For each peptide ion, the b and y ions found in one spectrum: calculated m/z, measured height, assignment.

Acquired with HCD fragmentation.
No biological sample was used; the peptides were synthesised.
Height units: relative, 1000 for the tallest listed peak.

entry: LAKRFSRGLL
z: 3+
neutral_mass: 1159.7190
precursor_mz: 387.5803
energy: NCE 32
peakList:
  - {x: 524.325, int: 1000, ann: "y9²⁺"}
  - {x: 488.806, int: 240, ann: "y8²⁺"}
  - {x: 132.102, int: 90, ann: "y1"}
  - {x: 692.409, int: 70, ann: "y6"}
  - {x: 424.759, int: 40, ann: "y7²⁺"}
  - {x: 458.777, int: 30, ann: "b8²⁺"}
  - {x: 185.128, int: 20, ann: "b2"}
  - {x: 515.319, int: 20, ann: "b9²⁺"}
  - {x: 545.341, int: 20, ann: "y5"}

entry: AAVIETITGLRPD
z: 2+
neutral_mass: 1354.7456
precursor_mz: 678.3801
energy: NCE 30
peakList:
  - {x: 658.352, int: 1000, ann: "y6"}
  - {x: 242.150, int: 940, ann: "b3"}
  - {x: 1001.526, int: 920, ann: "y9"}
  - {x: 872.484, int: 810, ann: "y8"}
  - {x: 557.304, int: 620, ann: "y5"}
  - {x: 771.436, int: 500, ann: "y7"}
  - {x: 231.098, int: 480, ann: "y2"}
  - {x: 1114.610, int: 460, ann: "y10"}
  - {x: 387.199, int: 300, ann: "y3"}
  - {x: 1125.663, int: 250, ann: "b11"}
  - {x: 355.234, int: 210, ann: "b4"}
  - {x: 143.081, int: 160, ann: "b2"}
  - {x: 500.283, int: 110, ann: "y4"}
  - {x: 585.324, int: 90, ann: "b6"}
  - {x: 484.277, int: 80, ann: "b5"}
  - {x: 1213.679, int: 50, ann: "y11"}
  - {x: 134.045, int: 30, ann: "y1"}
  - {x: 698.408, int: 20, ann: "b7"}

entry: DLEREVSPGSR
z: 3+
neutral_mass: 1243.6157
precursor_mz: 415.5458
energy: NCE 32
peakList:
  - {x: 416.225, int: 1000, ann: "y4"}
  - {x: 503.257, int: 420, ann: "y5"}
  - {x: 508.760, int: 420, ann: "y9²⁺"}
  - {x: 208.616, int: 370, ann: "y4²⁺"}
  - {x: 643.305, int: 310, ann: "b5"}
  - {x: 319.172, int: 290, ann: "y3"}
  - {x: 175.119, int: 140, ann: "y1"}
  - {x: 742.373, int: 140, ann: "b6"}
  - {x: 444.238, int: 90, ann: "y8²⁺"}
  - {x: 514.262, int: 90, ann: "b4"}
  - {x: 229.118, int: 70, ann: "b2"}
  - {x: 829.405, int: 60, ann: "b7"}
  - {x: 252.132, int: 30, ann: "y5²⁺"}
  - {x: 262.151, int: 30, ann: "y2"}
  - {x: 322.156, int: 30, ann: "b5²⁺"}
  - {x: 565.302, int: 30, ann: "y10²⁺"}
  - {x: 731.368, int: 20, ann: "y7"}

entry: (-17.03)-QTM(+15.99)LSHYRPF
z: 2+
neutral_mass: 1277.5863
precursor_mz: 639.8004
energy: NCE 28
peakList:
  - {x: 582.303, int: 1000, ann: "y4"}
  - {x: 806.394, int: 900, ann: "y6"}
  - {x: 719.362, int: 890, ann: "y5"}
  - {x: 360.122, int: 830, ann: "b3"}
  - {x: 263.139, int: 790, ann: "y2"}
  - {x: 419.240, int: 510, ann: "y3"}
  - {x: 508.735, int: 410, ann: "b8²⁺"}
  - {x: 403.701, int: 320, ann: "y6²⁺"}
  - {x: 360.185, int: 290, ann: "y5²⁺"}
  - {x: 1016.462, int: 260, ann: "b8"}
  - {x: 697.297, int: 210, ann: "b6"}
  - {x: 560.238, int: 190, ann: "b5"}
  - {x: 919.478, int: 180, ann: "y7"}
  - {x: 460.243, int: 170, ann: "y7²⁺"}
  - {x: 533.761, int: 140, ann: "y8²⁺"}
  - {x: 473.206, int: 130, ann: "b4"}
  - {x: 860.361, int: 110, ann: "b7"}
  - {x: 557.261, int: 100, ann: "b9²⁺"}
  - {x: 584.284, int: 30, ann: "y9²⁺"}

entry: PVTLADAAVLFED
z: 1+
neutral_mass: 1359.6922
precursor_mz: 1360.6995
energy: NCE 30
peakList:
  - {x: 739.398, int: 1000, ann: "b8"}
  - {x: 597.324, int: 550, ann: "b6"}
  - {x: 838.467, int: 480, ann: "b9"}
  - {x: 668.361, int: 350, ann: "b7"}
  - {x: 298.176, int: 320, ann: "b3"}
  - {x: 482.297, int: 320, ann: "b5"}
  - {x: 411.260, int: 290, ann: "b4"}
  - {x: 197.128, int: 160, ann: "b2"}